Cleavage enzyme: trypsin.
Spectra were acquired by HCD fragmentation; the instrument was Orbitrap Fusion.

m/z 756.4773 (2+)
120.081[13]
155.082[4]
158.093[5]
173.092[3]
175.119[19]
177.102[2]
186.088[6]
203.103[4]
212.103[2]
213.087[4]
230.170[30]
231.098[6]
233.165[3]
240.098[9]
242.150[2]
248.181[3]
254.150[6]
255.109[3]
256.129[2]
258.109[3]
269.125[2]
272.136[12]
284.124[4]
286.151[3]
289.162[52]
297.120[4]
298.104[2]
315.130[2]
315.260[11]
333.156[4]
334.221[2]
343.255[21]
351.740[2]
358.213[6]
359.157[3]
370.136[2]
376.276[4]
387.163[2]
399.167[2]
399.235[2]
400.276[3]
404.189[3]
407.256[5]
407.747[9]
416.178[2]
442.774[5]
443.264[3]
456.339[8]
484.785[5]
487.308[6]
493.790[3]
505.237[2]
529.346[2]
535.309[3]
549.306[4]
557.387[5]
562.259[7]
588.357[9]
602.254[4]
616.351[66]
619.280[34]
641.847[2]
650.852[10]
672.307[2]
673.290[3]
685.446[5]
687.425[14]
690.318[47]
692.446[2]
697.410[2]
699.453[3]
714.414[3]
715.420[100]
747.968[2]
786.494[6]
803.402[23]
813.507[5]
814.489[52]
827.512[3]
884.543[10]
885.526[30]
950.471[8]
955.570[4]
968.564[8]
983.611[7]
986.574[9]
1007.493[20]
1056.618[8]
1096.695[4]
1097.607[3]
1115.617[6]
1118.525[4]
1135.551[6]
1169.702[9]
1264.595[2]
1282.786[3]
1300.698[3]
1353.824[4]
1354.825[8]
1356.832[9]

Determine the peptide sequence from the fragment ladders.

The precursor has m/z 756.4773 and charge 2+, which gives a neutral mass of 1510.940 Da.

From a start of water plus a proton (19.018), the y ions read from the C-terminal end:
y1 175.119: +156.101 = R
y? 529.346: +354.227 = an unread stretch
y? 699.453: +170.107 = perhaps A + V, or G + L/I (order unknown)
y? 827.512: +128.059 = Q
y? 955.570: +128.058 = Q
y? 1056.618: +101.048 = T
y? 1169.702: +113.084 = L/I
Intact peptide (MH+) less the final y ion: 342.25 = L/I with the terminal +229.16

Starting from a proton (1.007), the b series reads from the N-terminus:
b1 343.255: +342.248 = L/I with the terminal +229.16
b2 456.339: +113.084 = L/I
b3 557.387: +101.048 = T
b4 685.446: +128.059 = Q
b5 813.507: +128.061 = Q
b6 884.543: +71.036 = A
b7 983.611: +99.068 = V
b8 1096.695: +113.084 = L/I
Delta mass, final b ion to full peptide (MH+ minus water): 397.24 = an unread stretch

The complement of y 175.119 lies 241.14 from b 1096.695: perhaps L/I + Q (order unknown)

Result: (+229.16)-LLTQQAVL<gap 241.14>R, incomplete where a mass is shown. Each L may be isoleucine.

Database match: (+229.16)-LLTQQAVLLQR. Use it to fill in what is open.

LQ accounts for the 241.14 gap (calc. 241.143).
Total: 1510.940 Da calculated, 1510.940 Da from the precursor.

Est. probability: 99%
Annotated peaks: y1-17 158.09, y1 175.12, tag ion 230.17, y2-17 286.15, a1 315.26, b1 343.26, y3-17 399.24, b2 456.34, y4 529.35, b3 557.39, b4 685.45, y6 699.45, prec-17^2 747.97, b5 813.51, y7 827.51, b6 884.54, y8 955.57, b7 983.61, y9 1056.62, b8 1096.70, y10 1169.70